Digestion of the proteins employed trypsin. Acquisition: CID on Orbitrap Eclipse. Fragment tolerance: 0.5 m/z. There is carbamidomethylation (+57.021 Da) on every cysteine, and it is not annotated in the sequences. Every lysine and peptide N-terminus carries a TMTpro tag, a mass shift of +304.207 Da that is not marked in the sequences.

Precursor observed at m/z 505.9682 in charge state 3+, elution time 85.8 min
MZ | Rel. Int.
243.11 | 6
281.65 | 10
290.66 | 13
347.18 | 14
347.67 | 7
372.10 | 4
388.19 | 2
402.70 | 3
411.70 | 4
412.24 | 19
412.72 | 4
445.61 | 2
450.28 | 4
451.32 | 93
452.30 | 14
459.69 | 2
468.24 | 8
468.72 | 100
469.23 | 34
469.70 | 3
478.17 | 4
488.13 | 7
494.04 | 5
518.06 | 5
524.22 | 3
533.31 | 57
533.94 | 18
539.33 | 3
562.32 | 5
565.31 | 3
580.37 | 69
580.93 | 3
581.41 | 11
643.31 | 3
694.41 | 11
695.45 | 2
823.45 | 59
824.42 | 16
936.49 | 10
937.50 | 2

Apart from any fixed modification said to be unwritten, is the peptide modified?
None.

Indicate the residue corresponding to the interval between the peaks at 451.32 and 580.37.
The match is glutamate (E): gap 129.05, residue mass 129.04.

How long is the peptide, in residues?
7 residues long.

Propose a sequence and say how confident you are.
FLEELEK (prob. 99%)

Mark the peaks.
290.66: y2^2, 347.18: y3^2, 411.70: y4^2, 451.32: y1, 468.72: b5^2, 533.31: b6^2 or y6^2, 562.32: y2-18, 565.31: b2, 580.37: y2, 694.41: b3, 695.45: b3 13C, 823.45: b4, 824.42: b4 13C, 936.49: b5, 937.50: b5 13C

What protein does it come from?
Corrinoid adenosyltransferase (KY5_5498c, A0A291QG72), residues 106 to 112.

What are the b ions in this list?
b2, b3, b4 and b5.

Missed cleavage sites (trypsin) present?
Missed sites: 0.